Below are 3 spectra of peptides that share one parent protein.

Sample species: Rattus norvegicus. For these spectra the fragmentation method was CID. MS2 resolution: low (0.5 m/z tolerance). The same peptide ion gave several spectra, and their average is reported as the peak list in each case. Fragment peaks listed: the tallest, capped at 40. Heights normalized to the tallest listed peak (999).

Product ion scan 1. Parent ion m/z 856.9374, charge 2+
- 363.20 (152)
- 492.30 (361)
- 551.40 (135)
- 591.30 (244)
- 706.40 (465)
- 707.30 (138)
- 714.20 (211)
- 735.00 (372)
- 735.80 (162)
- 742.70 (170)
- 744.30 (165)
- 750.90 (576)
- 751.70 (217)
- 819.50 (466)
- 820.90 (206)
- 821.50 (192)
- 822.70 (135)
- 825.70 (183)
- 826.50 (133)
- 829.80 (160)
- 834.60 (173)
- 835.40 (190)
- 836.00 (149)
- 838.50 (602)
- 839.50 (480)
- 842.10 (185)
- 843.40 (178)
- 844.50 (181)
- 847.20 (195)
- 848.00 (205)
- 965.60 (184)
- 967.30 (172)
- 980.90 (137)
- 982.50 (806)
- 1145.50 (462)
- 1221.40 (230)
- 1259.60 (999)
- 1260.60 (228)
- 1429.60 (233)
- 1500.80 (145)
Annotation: 363.20 = y(3) +MGR | 492.30 = y(4) +E | 591.30 = y(5) +V | 706.40 = y(6) +D | 819.50 = y(7) +L | 982.50 = y(8) +Y | 1145.50 = y(9) +Y | 1259.60 = y(10) +N | 1429.60 = y(12) +GI | 1500.80 = y(13) +A | 750.90 = y(13)^2 | 551.40 = b(6)-17 | 848.00 = precursor-18^2 | 707.30 = y(6) 13C | 1260.60 = y(10) 13C
Suggested sequence: LVAGINYYLDVEMGR
Posterior probability: 0.99
Alternative assignments: nothing close

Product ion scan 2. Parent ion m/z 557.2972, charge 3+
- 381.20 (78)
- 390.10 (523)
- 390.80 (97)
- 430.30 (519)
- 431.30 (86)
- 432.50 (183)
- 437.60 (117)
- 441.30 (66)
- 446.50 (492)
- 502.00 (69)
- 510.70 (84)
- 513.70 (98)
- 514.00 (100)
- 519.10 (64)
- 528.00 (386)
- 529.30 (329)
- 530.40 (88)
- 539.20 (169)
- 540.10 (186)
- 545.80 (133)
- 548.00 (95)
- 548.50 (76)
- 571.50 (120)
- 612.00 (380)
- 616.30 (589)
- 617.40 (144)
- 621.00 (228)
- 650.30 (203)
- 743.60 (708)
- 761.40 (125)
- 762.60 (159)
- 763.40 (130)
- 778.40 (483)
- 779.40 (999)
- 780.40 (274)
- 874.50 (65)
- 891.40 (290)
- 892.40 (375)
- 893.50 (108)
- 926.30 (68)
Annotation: 430.30 = y(3) +PWK | 529.30 = y(4) +V | 616.30 = y(5) +S | 779.40 = y(6) +Y | 892.40 = y(7) +I | 510.70 = y(8)^2 +Q | 650.30 = b(6) | 778.40 = b(7) +Q | 891.40 = b(8) +I | 528.00 = b(9)^2 +Y | 571.50 = b(10)^2 +S | 621.00 = b(11)^2 +V | 761.40 = y(6)-18 | 502.00 = y(8)-18^2 | 612.00 = b(11)-18^2 | 390.10 = b(7)^2 or y(6)^2 | 446.50 = b(8)^2 or y(7)^2 | 762.60 = b(13)^2 or y(13)-18^2 | 431.30 = y(3) 13C | 530.40 = y(4) 13C | 617.40 = y(5) 13C | 780.40 = y(6) 13C | 893.50 = y(7) 13C
Suggested sequence: KALCSFQIYSVPWK
Posterior probability: 0.99
Alternative assignments: nothing close

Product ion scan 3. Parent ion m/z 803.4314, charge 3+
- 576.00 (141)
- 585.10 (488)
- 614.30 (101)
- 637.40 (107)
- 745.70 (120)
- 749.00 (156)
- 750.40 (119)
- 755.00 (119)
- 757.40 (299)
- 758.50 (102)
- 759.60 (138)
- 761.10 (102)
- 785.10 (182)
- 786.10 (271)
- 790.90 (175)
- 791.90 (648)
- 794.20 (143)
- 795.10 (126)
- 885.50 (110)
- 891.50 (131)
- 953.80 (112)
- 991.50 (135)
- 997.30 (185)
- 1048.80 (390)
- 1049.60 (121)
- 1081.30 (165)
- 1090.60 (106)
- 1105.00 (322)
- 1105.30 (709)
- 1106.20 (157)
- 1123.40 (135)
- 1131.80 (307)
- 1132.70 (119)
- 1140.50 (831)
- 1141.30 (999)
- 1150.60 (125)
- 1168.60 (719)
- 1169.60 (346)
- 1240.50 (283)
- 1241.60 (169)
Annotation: 757.40 = y(7) | 885.50 = y(8) +K | 1168.60 = y(10) +PW | 585.10 = y(10)^2 | 759.60 = y(13)^2 +YSV | 953.80 = y(16)^2 +FQI | 997.30 = y(17)^2 +S | 1048.80 = y(18)^2 +C | 1105.30 = y(19)^2 +L | 1140.50 = y(20)^2 +A | 891.50 = b(8) | 1240.50 = b(11) +YSV | 1081.30 = b(19)^2 | 1131.80 = b(20)^2 +T | 750.40 = y(13)-18^2 or a(7) | 758.50 = y(7) 13C | 1169.60 = y(10) 13C | 1241.60 = b(11) 13C
Suggested sequence: KALCSFQIYSVPWKGTHTLTK
Posterior probability: 0.99
Alternative assignments: nothing close

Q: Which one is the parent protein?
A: Cystatin-C (Cst3, P14841).

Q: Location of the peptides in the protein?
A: LVAGINYYLDVEMGR (76-90), KALCSFQIYSVPWK (114-127), KALCSFQIYSVPWKGTHTLTK (114-134).

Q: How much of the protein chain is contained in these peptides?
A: 36 of 140 residues covered (26%).